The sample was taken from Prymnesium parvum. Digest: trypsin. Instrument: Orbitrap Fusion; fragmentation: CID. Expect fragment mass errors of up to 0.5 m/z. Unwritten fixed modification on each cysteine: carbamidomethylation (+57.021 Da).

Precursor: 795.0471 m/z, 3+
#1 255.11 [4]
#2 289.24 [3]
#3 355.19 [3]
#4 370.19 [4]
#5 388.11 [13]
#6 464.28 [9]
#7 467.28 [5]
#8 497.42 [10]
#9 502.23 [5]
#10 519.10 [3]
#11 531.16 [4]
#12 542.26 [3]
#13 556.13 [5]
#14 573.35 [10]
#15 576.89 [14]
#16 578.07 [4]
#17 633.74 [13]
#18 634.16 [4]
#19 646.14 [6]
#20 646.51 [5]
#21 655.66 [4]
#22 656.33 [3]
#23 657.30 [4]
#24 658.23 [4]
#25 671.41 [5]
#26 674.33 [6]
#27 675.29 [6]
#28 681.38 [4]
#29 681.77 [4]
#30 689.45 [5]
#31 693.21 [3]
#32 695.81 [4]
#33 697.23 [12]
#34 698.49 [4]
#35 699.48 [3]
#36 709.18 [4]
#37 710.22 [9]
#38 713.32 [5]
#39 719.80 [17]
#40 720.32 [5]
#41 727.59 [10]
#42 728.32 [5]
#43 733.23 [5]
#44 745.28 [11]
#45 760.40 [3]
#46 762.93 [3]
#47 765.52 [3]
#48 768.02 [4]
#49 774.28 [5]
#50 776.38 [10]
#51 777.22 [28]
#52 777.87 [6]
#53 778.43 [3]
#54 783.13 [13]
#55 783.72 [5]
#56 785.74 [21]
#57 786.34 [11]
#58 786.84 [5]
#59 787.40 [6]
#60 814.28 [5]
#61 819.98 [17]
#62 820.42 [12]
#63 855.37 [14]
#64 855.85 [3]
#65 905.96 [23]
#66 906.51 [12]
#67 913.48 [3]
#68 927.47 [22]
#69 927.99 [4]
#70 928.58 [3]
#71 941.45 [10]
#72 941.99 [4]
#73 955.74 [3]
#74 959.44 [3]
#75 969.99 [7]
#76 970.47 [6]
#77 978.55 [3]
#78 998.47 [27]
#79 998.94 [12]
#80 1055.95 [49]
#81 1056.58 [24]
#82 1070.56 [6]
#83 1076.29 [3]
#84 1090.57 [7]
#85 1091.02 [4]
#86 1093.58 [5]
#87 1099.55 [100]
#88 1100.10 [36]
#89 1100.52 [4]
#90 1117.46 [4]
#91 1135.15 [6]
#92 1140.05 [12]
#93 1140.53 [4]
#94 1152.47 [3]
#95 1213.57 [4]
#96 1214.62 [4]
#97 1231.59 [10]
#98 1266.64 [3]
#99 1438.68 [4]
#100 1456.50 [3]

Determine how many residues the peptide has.
It contains 25 residues.

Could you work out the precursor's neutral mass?
It is 2382.119 Da, since (m/z − 1.00728) × 3 gives that value.

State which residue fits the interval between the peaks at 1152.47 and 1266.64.
The match is asparagine (N): gap 114.17, residue mass 114.04.

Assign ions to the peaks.
b3-18 255.11
y3 289.24
b4-18 370.19
b4 388.11
y9^2+ 464.28
b6 502.23
b7 573.35
y11^2+ 576.89
y12^2+ 633.74
b8 674.33
y14^2+ or b16-18^2+ 719.80
b9 745.28
y15^2+ 776.38
b17^2+ 777.22
b10-18 814.28
y16^2+ 819.98
y17^2+ 855.37
y18^2+ 905.96
y9 927.47
y19^2+ 941.45
y20^2+ 969.99
y21^2+ 998.47
y22^2+ 1055.95
y23^2+ 1099.55
b13 1117.46
y24^2+ 1135.15
y11 1152.47
b14 1231.59
y12 1266.64

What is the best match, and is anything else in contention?
NASDGGATASITANPQPAIGYHGGR
Certainty: 99%

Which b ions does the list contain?
b4, b6, b7, b8, b9, b13, b14 and b17.